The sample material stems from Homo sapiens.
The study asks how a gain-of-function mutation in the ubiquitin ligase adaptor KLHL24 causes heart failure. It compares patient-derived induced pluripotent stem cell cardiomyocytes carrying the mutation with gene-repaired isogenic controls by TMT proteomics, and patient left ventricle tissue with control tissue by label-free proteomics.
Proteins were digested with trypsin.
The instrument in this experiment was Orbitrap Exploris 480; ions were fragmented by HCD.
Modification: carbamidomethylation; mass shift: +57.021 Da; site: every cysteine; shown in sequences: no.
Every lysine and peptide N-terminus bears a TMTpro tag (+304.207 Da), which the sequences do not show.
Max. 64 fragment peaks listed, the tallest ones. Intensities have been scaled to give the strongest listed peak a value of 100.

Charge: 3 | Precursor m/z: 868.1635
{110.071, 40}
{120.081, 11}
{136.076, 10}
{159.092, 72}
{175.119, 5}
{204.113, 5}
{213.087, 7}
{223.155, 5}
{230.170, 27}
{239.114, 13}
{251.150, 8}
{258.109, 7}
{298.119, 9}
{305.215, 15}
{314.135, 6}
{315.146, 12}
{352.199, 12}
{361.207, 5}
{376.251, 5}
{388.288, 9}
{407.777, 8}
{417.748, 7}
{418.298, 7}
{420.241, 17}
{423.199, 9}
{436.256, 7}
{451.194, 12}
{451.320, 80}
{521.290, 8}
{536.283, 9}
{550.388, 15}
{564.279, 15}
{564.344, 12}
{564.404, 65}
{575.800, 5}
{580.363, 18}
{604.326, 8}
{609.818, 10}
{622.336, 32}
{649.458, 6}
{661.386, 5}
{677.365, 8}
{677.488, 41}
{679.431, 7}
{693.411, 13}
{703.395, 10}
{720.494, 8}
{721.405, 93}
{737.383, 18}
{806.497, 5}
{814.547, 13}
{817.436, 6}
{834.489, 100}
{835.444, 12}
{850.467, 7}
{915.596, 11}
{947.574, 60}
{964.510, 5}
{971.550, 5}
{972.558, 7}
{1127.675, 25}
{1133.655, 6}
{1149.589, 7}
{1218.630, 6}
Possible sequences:
  DTTVIIWQVDPDTHLLK [99%]
PTMs: only the fixed ones
Intensity explained: 75%
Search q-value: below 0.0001
Organism: Homo sapiens
Measured neutral mass: 2601.469 Da
Residues whose order the peaks leave open: Q8-D10, P11-D12
Peak labels:
immonium H: 110.071
immonium W: 159.092
DP internal: 213.087
HL-CO internal: 223.155
TH internal: 239.114
HL internal: 251.150
intact tag: 305.215
PDT internal: 314.135
WQ internal: 315.146
THL internal: 352.199
y4++: 407.777
b1+: 420.241
PDTH internal: 451.194
y1+: 451.320
b2+: 521.290
PDTHL internal: 564.279
y7++: 564.344
y2+: 564.404
b3-H2O+: 604.326
b3+: 622.336
PDTHLL internal: 677.365
y3+: 677.488
a4+: 693.411
b4-H2O+: 703.395
b4+: 721.405
a5+: 806.497
y4+: 814.547
b5+: 834.489
y5+: 915.596
b6+: 947.574
y7+: 1127.675
b7+: 1133.655
Probably mixed in: MVSDINNAWGCLEQVEK (3+, m/z 867.78): y2+ 580.363, y3+ 679.431, b4+ 737.383, b5+ 850.467, b6+ 964.510, b8+ 1149.589